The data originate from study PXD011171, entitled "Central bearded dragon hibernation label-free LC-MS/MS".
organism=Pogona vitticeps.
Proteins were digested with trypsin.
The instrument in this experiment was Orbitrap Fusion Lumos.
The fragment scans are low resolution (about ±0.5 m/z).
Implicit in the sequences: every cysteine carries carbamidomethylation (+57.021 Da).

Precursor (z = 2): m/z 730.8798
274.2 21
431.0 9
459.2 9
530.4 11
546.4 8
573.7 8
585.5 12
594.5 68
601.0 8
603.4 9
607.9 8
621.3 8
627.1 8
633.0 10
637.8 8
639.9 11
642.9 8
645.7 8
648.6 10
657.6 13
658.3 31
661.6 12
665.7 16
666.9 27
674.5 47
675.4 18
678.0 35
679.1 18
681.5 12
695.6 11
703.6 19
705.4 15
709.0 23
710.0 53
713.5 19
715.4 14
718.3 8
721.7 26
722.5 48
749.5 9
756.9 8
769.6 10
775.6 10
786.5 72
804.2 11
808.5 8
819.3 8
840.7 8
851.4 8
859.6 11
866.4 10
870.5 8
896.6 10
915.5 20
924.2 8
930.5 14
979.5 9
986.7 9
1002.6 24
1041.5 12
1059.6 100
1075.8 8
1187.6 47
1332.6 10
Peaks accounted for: 274.2 [b2] | 459.2 [b4] | 530.4 [y10++] | 546.4 [b5] | 594.5 [y11++] | 658.3 [b6-NH3 or b12++] | 674.5 [y12++] | 786.5 [y7] | 915.5 [y8] | 1002.6 [y9] | 1059.6 [y10] | 1187.6 [y11]
Peptide candidates:
1) LCKGSEPGSRIEK - firm, 99%
PTMs: only the fixed ones
Formula: C60H105N19O21S
Theoretical neutral mass: 1459.7453 Da
Intensity explained: 40%
Order not shown by the fragments: P7-K13